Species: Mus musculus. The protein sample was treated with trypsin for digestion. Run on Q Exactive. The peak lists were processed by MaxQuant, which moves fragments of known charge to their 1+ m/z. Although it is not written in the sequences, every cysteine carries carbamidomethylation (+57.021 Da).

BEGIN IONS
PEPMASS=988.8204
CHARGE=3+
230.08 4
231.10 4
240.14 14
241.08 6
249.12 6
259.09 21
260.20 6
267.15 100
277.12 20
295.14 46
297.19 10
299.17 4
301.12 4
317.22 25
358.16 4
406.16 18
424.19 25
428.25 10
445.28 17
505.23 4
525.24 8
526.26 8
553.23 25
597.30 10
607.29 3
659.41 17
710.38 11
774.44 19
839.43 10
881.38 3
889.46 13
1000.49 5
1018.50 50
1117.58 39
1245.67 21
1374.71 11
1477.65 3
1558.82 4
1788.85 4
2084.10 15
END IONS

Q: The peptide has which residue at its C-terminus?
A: K = lysine.

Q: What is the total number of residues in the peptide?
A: It has 26 residues.

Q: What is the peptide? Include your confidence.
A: FFEEVNDPAKNDALEKVEDDTLQGLK, 0.99

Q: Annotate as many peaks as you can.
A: internal ND 230.08 | internal EE-CO 231.10 | internal EE-H2O 241.08 | internal FE-CO 249.12 | internal EE 259.09 | y2 260.20 | a2 267.15 | internal FE 277.12 | b2 295.14 | internal PAK 297.19 | internal LQG 299.17 | internal NDA 301.12 | y3 317.22 | internal EEV 358.16 | internal FEE 406.16 | b3 424.19 | y4-NH3 428.25 | y4 445.28 | internal FEEV 505.23 | a4 525.24 | b4 553.23 | internal PAKNDA 597.30 | y6 659.41 | y7 774.44 | b7 881.38 | y8 889.46 | y9 1018.50 | y10 1117.58 | y11 1245.67 | y12 1374.71 | b13 1477.65 | y14 1558.82 | y19 2084.10

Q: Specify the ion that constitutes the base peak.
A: mz=267.15; ion=a2; description=the first 2 residues (FF), charge 1+, minus CO

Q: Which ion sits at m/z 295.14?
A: Identity of m/z 295.14: b2 - the first 2 residues (FF), charge 1+.